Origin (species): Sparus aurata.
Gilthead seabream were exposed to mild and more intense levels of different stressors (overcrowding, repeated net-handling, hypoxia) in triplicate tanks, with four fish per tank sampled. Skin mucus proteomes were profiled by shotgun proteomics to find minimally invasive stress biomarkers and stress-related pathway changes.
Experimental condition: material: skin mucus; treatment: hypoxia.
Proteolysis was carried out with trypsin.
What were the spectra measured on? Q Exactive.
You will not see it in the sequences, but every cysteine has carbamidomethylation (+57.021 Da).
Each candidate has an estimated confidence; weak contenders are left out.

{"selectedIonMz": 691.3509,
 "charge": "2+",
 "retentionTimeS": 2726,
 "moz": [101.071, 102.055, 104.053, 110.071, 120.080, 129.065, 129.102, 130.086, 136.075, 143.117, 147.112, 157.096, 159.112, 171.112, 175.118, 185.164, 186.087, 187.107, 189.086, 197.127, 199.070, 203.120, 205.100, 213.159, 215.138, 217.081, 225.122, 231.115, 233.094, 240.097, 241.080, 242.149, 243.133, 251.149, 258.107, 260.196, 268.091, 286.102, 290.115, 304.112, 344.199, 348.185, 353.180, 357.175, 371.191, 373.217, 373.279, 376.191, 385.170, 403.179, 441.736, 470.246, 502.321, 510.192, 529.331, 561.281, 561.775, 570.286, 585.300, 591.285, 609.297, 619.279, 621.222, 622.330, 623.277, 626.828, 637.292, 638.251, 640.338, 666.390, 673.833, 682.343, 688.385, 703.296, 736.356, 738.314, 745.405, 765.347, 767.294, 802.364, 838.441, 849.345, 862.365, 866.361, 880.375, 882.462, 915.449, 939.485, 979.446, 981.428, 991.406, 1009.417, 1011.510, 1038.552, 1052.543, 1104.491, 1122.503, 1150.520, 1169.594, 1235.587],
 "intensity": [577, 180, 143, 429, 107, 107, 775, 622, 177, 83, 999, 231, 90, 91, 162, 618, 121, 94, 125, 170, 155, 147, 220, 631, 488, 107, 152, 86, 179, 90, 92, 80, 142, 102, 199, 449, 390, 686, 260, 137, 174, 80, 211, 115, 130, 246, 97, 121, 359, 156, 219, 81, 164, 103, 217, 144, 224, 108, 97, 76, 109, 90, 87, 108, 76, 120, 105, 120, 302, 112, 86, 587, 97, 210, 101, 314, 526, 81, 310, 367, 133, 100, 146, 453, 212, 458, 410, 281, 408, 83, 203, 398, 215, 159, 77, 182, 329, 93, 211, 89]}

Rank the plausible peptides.
- ELQEHGADELLK 0.99

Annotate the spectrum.
101.071 [Imm-Q] | 102.055 [a1] | 110.071 [Imm-H] | 129.102 [y1-H2O] | 130.086 [y1-NH3] | 147.112 [y1] | 215.138 [a2] | 225.122 [b2-H2O] | 243.133 [b2] | 260.196 [y2] | 353.180 [b3-H2O] | 371.191 [b3] | 373.279 [y3] | 441.736 [y8²⁺] | 502.321 [y4] | 561.281 [y10-H2O²⁺] | 561.775 [y10-NH3²⁺] | 570.286 [y10²⁺] | 609.297 [a5] | 619.279 [b5-H2O] | 626.828 [y11²⁺] | 637.292 [b5] | 682.343 [precursor-H2O²⁺] | 688.385 [y6] | 745.405 [y7] | 765.347 [b7] | 862.365 [b8-H2O] | 880.375 [b8] | 882.462 [y8] | 981.428 [a9] | 991.406 [b9-H2O] | 1009.417 [b9] | 1011.510 [y9] | 1104.491 [b10-H2O] | 1122.503 [b10] | 1235.587 [b11]
Probable second peptide in the scan: DTSVIVEM(ox)DNSR, 2+, precursor 691.32. Ions: 175.118 [y1] | 217.081 [b2] | 304.112 [b3] | 376.191 [y3] | 403.179 [b4] | 638.251 [y5] | 767.294 [y6] | 866.361 [y7] | 979.446 [y8]